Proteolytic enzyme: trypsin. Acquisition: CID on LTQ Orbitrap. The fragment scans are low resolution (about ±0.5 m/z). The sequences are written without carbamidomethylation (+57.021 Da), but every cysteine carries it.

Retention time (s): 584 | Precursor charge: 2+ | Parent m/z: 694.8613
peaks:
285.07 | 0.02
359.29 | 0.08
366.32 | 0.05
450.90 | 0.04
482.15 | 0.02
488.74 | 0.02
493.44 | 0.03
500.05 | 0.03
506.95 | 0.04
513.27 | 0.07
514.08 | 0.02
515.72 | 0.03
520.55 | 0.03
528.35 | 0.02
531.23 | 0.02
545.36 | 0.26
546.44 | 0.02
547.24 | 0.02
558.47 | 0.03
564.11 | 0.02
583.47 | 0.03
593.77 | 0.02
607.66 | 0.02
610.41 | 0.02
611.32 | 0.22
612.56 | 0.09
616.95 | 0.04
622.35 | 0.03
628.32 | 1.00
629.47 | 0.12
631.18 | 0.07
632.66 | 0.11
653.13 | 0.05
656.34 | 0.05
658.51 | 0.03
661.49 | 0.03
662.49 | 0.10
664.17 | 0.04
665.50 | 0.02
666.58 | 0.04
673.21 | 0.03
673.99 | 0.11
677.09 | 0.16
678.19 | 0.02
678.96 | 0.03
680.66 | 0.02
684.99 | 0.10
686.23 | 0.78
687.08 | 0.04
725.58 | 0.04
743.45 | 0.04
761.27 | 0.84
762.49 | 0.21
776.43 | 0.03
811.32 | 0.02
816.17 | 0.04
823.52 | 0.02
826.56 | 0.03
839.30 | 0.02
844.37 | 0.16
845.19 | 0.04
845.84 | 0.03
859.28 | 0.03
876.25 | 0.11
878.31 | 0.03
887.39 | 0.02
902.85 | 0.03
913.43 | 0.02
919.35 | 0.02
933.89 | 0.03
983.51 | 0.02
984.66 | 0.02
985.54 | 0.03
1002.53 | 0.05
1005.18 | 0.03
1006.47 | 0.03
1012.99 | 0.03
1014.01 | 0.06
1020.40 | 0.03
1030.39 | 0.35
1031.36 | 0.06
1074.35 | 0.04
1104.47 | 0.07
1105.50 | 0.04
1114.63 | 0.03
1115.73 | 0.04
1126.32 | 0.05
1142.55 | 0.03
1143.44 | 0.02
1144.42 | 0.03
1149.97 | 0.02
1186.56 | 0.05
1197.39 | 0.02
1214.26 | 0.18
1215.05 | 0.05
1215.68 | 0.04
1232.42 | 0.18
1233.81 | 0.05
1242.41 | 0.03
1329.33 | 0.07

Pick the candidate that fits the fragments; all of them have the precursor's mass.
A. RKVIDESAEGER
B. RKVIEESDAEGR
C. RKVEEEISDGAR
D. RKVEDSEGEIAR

Option: D; peptide: RKVEDSEGEIAR. Matched b and y ions stand at 8 for A, 8 for B, 10 for C and 20 for D.

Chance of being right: 99%
Peaks accounted for: 359.29 is y3; 366.32 is b3-18; 513.27 is b4; 514.08 is b4 M+1; 545.36 is y5; 546.44 is y5 M+1; 610.41 is b5-18; 611.32 is b5-17; 628.32 is b5; 629.47 is b5 M+1; 656.34 is y6-18; 673.99 is y6; 686.23 is precursor-18^2; 761.27 is y7; 844.37 is b7; 845.19 is b7 M+1; 859.28 is y8-17; 876.25 is y8; 1030.39 is b9; 1031.36 is b9 M+1; 1104.47 is y10; 1105.50 is y10 M+1; 1232.42 is y11